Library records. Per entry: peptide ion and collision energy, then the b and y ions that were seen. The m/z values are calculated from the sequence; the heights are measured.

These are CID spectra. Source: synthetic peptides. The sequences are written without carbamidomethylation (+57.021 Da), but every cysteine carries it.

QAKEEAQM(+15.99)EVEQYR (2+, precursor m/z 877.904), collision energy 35
466.241 33 y3
595.283 50 y4
694.352 33 y5
778.357 100 y12++
823.394 17 y6
970.430 17 y7
1098.488 17 y8
1169.526 33 y9
1298.568 33 y10
1427.611 33 y11

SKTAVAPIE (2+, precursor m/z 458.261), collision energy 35
148.060 8 y1
216.134 6 b2
261.145 2 y2
317.182 2 b3
328.192 4 b7++
358.197 43 y3
384.734 9 b8++
388.219 7 b4
414.745 1 y8++
429.234 100 y4
487.287 87 b5
528.303 5 y5
558.325 37 b6
599.340 1 y6
655.377 3 b7
700.388 12 y7
768.461 26 b8

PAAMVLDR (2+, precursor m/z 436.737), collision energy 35
169.097 25 b2
175.119 12 y1
240.134 25 b3
290.146 6 y2
317.173 1 y5++
371.175 17 b4
403.230 29 y3
470.243 13 b5
502.298 40 y4
583.327 4 b6
633.339 36 y5
698.354 7 b7
704.376 100 y6
775.413 30 y7

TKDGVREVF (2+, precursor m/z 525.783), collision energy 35
166.086 3 y1
230.150 21 b2
265.155 1 y2
345.177 16 b3
393.709 3 b7++
402.198 1 b4
411.211 2 y7++
443.243 30 b8++
475.259 11 y8++
501.267 3 b5
550.298 5 y4
649.367 3 y5
657.368 3 b6
706.388 31 y6
786.410 2 b7
821.415 100 y7
885.479 5 b8

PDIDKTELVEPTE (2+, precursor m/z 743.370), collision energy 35
213.087 1 b2
249.108 11 y2
326.171 1 b3
346.161 29 y3
441.198 5 b4
475.203 29 y4
506.271 2 b9++
569.293 8 b5
570.793 3 b10++
574.272 4 y5
580.788 3 y10++
619.319 8 b11++
637.330 2 y11++
669.843 22 b12++
670.341 52 b6
687.356 11 y6
694.843 17 y12++
799.383 11 b7
816.399 47 y7
912.467 14 b8
917.446 5 y8
1011.536 100 b9
1045.541 4 y9
1140.578 60 b10
1160.568 4 y10
1273.652 2 y11

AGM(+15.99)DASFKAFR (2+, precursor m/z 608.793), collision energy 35
175.119 7 y1
276.101 10 b3
322.187 30 y2
334.698 4 y5++
378.214 2 y6++
391.128 30 b4
393.224 70 y3
412.684 4 b8++
413.732 31 y7++
462.165 14 b5
471.246 27 y8++
521.319 49 y4
544.763 65 y9++
549.197 8 b6
573.274 57 y10++
668.388 46 y5
696.266 8 b7
755.420 100 y6
824.361 5 b8
826.457 81 y7
895.398 12 b9
941.484 51 y8
1042.466 17 b10

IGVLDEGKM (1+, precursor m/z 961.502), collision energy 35
335.175 3 y3
383.265 3 b4
464.217 13 y4
498.292 13 b5
579.244 13 y5
627.335 16 b6
684.356 14 b7
692.328 14 y6
791.397 12 y7
812.451 100 b8
848.418 10 y8

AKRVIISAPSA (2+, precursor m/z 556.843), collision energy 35
177.087 2 y2
274.140 67 y3
345.177 7 y4
356.240 2 b3
420.277 6 b8++
432.209 4 y5
455.309 6 b4
468.803 22 b9++
512.319 29 b10++
521.324 11 y10++
545.293 5 y6
568.393 10 b5
681.477 30 b6
768.509 8 b7
839.546 100 b8
913.547 2 y9

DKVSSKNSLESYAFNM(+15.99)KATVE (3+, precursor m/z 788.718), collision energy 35
247.129 4 y2
343.198 4 b3
348.177 2 y3
430.230 4 b4
478.231 4 y8++
480.261 4 b9++
513.750 4 y9++
517.262 4 b5
544.783 10 b10++
547.309 6 y5
588.299 6 b11++
595.282 4 y10++
638.798 8 y11++
645.357 4 b6
669.830 19 b12++
694.344 12 y6
703.319 6 y12++
705.349 33 b13++
759.400 4 b7
778.883 21 b14++
808.387 17 y7
835.905 12 b15++
846.432 6 b8
909.422 15 b16++
924.446 4 y16++
955.455 23 y8
959.516 6 b9
967.962 4 y17++
973.470 10 b17++
1008.988 21 b18++
1011.478 12 y18++
1026.492 21 y9
1059.512 100 b19++
1061.012 56 y19++
1088.558 4 b10
1109.046 67 b20++
1175.590 4 b11
1276.588 2 y11

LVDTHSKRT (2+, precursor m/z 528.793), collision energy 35
213.160 11 b2
276.167 10 y2
314.680 8 y5++
327.166 2 b6++
328.187 9 b3
365.204 52 y6++
391.214 6 b7++
404.262 16 y3
422.717 80 y7++
429.234 15 b4
469.264 100 b8++
472.251 41 y8++
491.294 46 y4
566.293 14 b5
628.353 29 y5
653.325 11 b6
729.400 31 y6
781.420 8 b7
844.427 56 y7
937.521 8 b8
943.496 6 y8